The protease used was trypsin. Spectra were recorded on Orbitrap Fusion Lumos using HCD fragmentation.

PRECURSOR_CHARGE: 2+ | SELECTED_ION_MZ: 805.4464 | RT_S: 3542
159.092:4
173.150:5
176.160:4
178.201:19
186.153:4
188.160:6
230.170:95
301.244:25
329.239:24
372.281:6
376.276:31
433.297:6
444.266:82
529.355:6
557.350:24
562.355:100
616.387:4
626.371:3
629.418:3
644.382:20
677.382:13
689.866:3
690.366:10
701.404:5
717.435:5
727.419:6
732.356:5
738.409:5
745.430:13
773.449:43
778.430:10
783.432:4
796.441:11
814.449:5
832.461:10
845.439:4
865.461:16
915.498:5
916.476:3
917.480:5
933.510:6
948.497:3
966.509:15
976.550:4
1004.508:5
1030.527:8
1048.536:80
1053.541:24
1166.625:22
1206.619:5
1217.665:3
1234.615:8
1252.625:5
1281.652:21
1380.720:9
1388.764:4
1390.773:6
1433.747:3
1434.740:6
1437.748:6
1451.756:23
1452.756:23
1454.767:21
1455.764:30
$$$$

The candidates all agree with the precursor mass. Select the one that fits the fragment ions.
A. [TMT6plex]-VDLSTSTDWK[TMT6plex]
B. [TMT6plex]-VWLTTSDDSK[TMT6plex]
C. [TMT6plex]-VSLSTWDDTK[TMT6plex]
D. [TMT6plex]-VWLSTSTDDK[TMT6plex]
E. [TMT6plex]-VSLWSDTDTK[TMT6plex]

[TMT6plex]-VDLSTSTDWK[TMT6plex], labeled A. The number of matched b and y ions is 18 for A, 4 for B, 7 for C, 4 for D and 6 for E.

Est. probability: 99%
Interpreted peaks:
imm. W: 159.09
tag ion: 230.17
a_1+: 301.24
b_1+: 329.24
y_1+: 376.28
b_2+: 444.27
a_3+: 529.36
b_3+: 557.35
y_2+: 562.36
a_4+: 616.39
b_4-H2O+: 626.37
b_4+: 644.38
y_3+: 677.38
a_5+: 717.44
b_5-H2O+: 727.42
b_5+: 745.43
y_4+: 778.43
precursor-H2O++: 796.44
b_6-H2O+: 814.45
b_6+: 832.46
y_5+: 865.46
b_7-H2O+: 915.50
b_7+: 933.51
y_6-H2O+: 948.50
y_6+: 966.51
b_8-H2O+: 1030.53
b_8+: 1048.54
y_7+: 1053.54
y_8+: 1166.63
a_9+: 1206.62
b_9+: 1234.62
y_9+: 1281.65